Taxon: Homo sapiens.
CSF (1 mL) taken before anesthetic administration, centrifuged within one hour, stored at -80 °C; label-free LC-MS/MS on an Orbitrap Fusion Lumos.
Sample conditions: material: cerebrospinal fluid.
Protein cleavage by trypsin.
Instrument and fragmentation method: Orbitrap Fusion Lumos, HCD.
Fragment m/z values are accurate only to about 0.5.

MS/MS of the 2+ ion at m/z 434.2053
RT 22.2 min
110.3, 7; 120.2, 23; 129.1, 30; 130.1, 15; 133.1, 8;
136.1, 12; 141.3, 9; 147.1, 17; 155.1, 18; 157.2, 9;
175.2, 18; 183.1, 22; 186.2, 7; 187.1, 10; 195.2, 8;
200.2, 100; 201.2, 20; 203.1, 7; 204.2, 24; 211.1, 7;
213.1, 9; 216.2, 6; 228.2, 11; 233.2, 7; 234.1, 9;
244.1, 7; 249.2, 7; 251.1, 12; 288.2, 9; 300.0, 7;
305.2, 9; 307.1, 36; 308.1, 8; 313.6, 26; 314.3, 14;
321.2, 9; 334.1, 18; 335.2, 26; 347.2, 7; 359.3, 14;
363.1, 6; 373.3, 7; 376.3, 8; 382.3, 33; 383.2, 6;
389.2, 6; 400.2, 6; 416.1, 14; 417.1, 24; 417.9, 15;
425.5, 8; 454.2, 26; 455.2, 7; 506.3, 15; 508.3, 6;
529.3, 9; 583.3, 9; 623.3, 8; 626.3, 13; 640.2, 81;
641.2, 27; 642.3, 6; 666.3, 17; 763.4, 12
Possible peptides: {"NIGEFCGK": "99%"}
Calculated mass: 866.3956 Da
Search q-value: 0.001
Protein match: Complement C1r subcomponent (C1R, P00736)
Species: Homo sapiens
Neutral mass: 866.396 Da
Stretches of unproven order: N1-I2
Fragment ions: 200.2 -> a2; 640.2 -> y6; 307.1 -> y3; 129.1 -> y1-H2O; 641.2 -> y6+i; 454.2 -> y4; 204.2 -> y2; 120.2 -> F immonium; 147.1 -> y1; 228.2 -> b2; 187.1 -> y2-NH3; 583.3 -> y5; 623.3 -> y6-NH3; 425.5 -> precursor-H2O^2; 186.2 -> y2-H2O; 211.1 -> b2-NH3; 455.2 -> y4+i